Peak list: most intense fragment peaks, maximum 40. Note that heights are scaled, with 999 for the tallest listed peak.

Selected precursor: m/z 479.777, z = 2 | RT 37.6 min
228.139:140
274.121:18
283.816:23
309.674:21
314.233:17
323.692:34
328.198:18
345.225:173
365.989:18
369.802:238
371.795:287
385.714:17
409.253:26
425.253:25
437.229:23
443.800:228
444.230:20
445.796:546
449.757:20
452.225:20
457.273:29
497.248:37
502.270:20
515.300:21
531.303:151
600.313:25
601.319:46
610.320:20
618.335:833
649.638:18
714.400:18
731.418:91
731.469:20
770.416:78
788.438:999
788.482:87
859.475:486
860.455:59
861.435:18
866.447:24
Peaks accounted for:
y3 +LGR 345.23
y4 +W 531.30
y5 +S 618.34
y5 2+ 309.67
y6 +L 731.42
y7 +G 788.44
y8 +A 859.48
b3 +VAG 228.14
y3-NH3 328.20
y5-NH3 601.32
y6-NH3 714.40
y7-H2O 770.42
y7-H2O 2+ 385.71
int SW 274.12
Possible sequences:
#1 VAGLSWLGR (0.99)
Theoretical neutral mass: 957.5396 Da | Cleavages seen: 6 of 8 | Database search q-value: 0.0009 | Protein's organism: Caulobacter vibrioides

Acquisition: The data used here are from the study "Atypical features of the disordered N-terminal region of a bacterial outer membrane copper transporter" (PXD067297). Species sampled: Caulobacter vibrioides NA1000. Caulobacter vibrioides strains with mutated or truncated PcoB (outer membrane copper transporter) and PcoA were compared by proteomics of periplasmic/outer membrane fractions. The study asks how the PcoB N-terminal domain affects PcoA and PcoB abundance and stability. Sample details: strain: NA1000; medium: PYE. Protease for the digest: trypsin. Spectra from timsTOF Pro.